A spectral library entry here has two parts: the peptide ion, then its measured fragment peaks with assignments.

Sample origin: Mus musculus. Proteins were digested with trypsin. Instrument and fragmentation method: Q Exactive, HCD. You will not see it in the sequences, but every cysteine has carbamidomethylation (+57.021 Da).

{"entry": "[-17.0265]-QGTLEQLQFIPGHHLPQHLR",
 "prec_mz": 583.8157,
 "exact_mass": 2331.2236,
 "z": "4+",
 "mzs": [175.119, 177.102, 183.149, 185.165, 187.144, 193.097, 197.128, 201.123, 211.143, 213.160, 221.092, 221.128, 228.135, 240.098, 242.150, 243.134, 249.123, 251.150, 292.140, 337.188, 348.192, 353.182, 355.197, 383.191, 393.192, 397.887, 512.233, 519.289, 519.792, 530.253, 542.289, 561.298, 566.288, 587.329, 587.796, 588.791, 596.328, 602.001, 603.833, 642.816, 643.309, 650.373, 651.820, 652.872, 676.326, 684.346, 695.334, 700.354, 708.903, 726.407, 753.385, 762.389, 763.458, 781.924, 782.427, 790.430, 799.427, 847.450, 857.463, 865.434, 900.521, 956.533, 970.492, 1174.583],
 "intensities": [207, 71, 171, 128, 76, 121, 132, 104, 109, 75, 98, 598, 101, 88, 148, 78, 531, 72, 85, 148, 213, 175, 236, 157, 71, 103, 104, 72, 91, 83, 117, 72, 74, 67, 159, 76, 999, 97, 532, 188, 221, 484, 71, 137, 70, 229, 84, 243, 116, 181, 67, 96, 96, 77, 121, 69, 68, 75, 69, 78, 158, 93, 112, 130],
 "ann": ["y1", "", "", "", "", "", "", "", "", "", "", "", "", "", "", "", "", "", "internal PGH", "", "", "", "a4", "b4", "", "y10+++", "b5", "y8++", "y8++ isotope", "", "", "", "", "", "", "", "y10++", "", "", "", "", "y5", "", "y11++", "", "", "", "", "", "y12++", "b7", "", "y6", "y13-NH3++", "y13-NH3++ isotope", "y13++", "", "", "", "", "y7", "", "", ""]}
ID confidence: very high, 99%

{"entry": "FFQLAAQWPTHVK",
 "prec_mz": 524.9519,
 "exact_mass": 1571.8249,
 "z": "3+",
 "mzs": [110.071, 120.081, 129.102, 130.065, 130.086, 132.081, 133.043, 136.076, 141.102, 147.113, 157.097, 157.134, 159.092, 175.119, 186.123, 200.103, 214.155, 237.134, 242.151, 249.098, 260.197, 263.140, 267.149, 271.140, 272.172, 274.119, 276.135, 280.129, 291.174, 295.145, 296.161, 336.166, 361.118, 366.179, 383.241, 384.222, 389.217, 403.162, 423.200, 435.236, 439.734, 443.186, 484.286, 536.286, 538.262, 553.301, 559.434, 562.306, 563.330, 581.340, 607.327, 631.345, 639.309, 646.989, 653.344, 663.275, 719.836, 731.902, 749.389, 767.422, 834.484, 878.449, 967.519, 1037.541],
 "intensities": [367, 999, 494, 62, 71, 49, 123, 191, 55, 129, 66, 56, 560, 59, 76, 68, 85, 87, 94, 53, 47, 65, 345, 48, 136, 60, 144, 57, 89, 103, 83, 82, 76, 83, 100, 54, 50, 48, 97, 63, 77, 52, 94, 59, 93, 56, 50, 48, 49, 469, 57, 68, 110, 91, 57, 64, 47, 92, 86, 183, 68, 90, 61, 62],
 "ann": ["imm(H)", "imm(F)", "y1-H2O", "", "y1-NH3", "", "", "", "", "y1", "", "", "imm(W)", "", "", "internal AQ", "internal QL-CO", "internal HV", "internal QL", "", "", "", "a2", "internal AAQ", "", "", "internal FQ", "", "y5++", "b2", "", "internal PTH", "", "", "y3", "internal QLAA", "internal FQL", "", "b3", "internal PTHV", "y7-NH3++", "", "y4", "b4", "", "", "", "", "y5-H2O", "y5", "b5", "y11-NH3++", "", "", "", "", "", "", "", "y6", "", "y7-NH3", "", "y9"]}
ID confidence: very high, 99%

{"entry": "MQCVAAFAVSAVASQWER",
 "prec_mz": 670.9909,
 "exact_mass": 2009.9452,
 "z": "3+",
 "mzs": [143.118, 169.098, 171.113, 172.658, 175.119, 183.149, 185.164, 199.180, 205.769, 213.160, 216.814, 227.175, 228.200, 231.095, 232.140, 240.134, 243.080, 244.167, 258.146, 260.106, 273.223, 301.067, 301.114, 304.314, 331.143, 420.992, 440.195, 460.417, 482.884, 490.238, 490.727, 499.816, 524.244, 533.241, 536.070, 601.368, 618.301, 660.358, 661.276, 689.009, 705.325, 776.368, 808.350, 822.046, 875.440, 879.389, 902.506, 903.480, 926.966, 946.469, 1033.496, 1114.628],
 "intensities": [242, 106, 182, 95, 482, 114, 172, 417, 113, 148, 107, 291, 107, 116, 209, 311, 135, 180, 146, 191, 97, 100, 118, 116, 145, 130, 346, 124, 151, 299, 134, 171, 276, 145, 133, 322, 152, 192, 438, 159, 857, 999, 280, 164, 501, 372, 284, 181, 199, 247, 679, 165],
 "ann": ["internal VA-CO", "", "internal VA", "", "y1", "", "", "", "", "", "", "", "", "", "", "internal AVS-H2O", "b2-NH3", "", "internal AVS", "b2", "", "", "", "", "internal CVA", "", "", "", "", "y3", "", "", "", "", "", "", "y4", "", "b6", "", "y5", "y6", "b7", "", "y7", "b8", "", "", "", "y8", "y9", ""]}
ID confidence: very high, 99%